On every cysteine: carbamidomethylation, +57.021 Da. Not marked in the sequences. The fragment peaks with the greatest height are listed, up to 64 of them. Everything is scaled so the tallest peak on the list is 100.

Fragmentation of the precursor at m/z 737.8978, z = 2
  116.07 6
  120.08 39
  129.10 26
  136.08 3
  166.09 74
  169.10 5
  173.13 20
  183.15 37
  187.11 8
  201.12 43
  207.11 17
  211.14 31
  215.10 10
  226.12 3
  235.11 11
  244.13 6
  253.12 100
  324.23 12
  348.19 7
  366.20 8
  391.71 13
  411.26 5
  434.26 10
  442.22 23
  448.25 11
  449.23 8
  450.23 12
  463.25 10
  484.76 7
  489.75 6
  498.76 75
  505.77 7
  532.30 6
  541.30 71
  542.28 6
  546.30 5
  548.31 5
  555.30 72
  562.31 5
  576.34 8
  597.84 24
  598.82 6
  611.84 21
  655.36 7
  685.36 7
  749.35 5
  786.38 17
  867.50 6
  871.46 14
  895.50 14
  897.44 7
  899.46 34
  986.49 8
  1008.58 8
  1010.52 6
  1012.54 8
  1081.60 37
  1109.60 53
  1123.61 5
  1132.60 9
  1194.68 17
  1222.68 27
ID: VDKGDRDLPILSF [99%]
Calculated monoisotopic mass: 1473.7827 Da | Precursor mass error: -1.1 ppm | Intensity explained: 70% | Cleavages seen: 8 of 12 | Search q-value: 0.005 | Observed mass: 1473.781 Da | Order taken from the database: V1-D2, G4-D7
Ion assignments: 253.12 = y(2); 498.76 = b(9)(2+); 166.09 = y(1); 555.30 = b(10)(2+); 1109.60 = b(10); 201.12 = int LS; 120.08 = Imm-F; 183.15 = int LP-CO; 1081.60 = a(10); 899.46 = b(8); 211.14 = int LP; 1222.68 = b(11); 611.84 = b(11)(2+); 173.13 = int LS-CO; 1194.68 = a(11); 786.38 = b(7); 871.46 = a(8); 450.23 = b(8)(2+); 324.23 = int LPI; 235.11 = y(2)-H2O; 215.10 = b(2); 1132.60 = y(10); 187.11 = a(2); 576.34 = y(5); 366.20 = y(3); 655.36 = b(12)(2+); 348.19 = y(3)-H2O; 244.13 = int DK; 489.75 = b(9)-H2O(2+); 411.26 = int PILS; 546.30 = b(10)-H2O(2+)

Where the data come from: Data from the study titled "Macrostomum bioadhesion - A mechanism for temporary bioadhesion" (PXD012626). Sample organism: Macrostomum lignano. Proteolysis: chymotrypsin. Peptides were fragmented with HCD and the spectra were recorded on Q Exactive.